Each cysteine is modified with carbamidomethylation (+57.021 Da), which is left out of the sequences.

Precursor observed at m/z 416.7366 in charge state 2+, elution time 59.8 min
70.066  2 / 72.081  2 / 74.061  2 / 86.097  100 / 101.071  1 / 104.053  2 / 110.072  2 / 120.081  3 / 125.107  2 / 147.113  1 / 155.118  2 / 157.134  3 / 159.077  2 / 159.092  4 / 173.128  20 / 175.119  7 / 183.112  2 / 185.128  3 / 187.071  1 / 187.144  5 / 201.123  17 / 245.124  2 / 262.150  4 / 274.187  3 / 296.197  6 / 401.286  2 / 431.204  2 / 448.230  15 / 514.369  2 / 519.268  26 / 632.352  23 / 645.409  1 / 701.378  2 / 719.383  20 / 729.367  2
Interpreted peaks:
y1 +R 175.119
y2 +S 262.150
y3 +W 448.230
y4 +A 519.268
y5 +L 632.352
y6 +S 719.383
b2 +LS 201.123
y2-NH3 245.124
y3-NH3 431.204
y6-H2O 701.378
b2-H2O 183.112
b3-H2O 296.197
a2 173.128
int(LA-CO) 157.134
int(LA) 185.128
imm(L/I) 86.097
imm(W) 159.092
Candidate: LSLAWSR
Certainty: confident, 99%
Modifications: none; Formula: C38H61N11O10; Mass error: -2.0 ppm; Observed mass: 831.459 Da

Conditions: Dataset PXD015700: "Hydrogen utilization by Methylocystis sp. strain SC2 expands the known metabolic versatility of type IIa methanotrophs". Sample origin: Methylocystis hydrogenophila. The sample: strain: SC2; material: cells. The enzyme used for digestion was trypsin. Spectrometer: Q Exactive.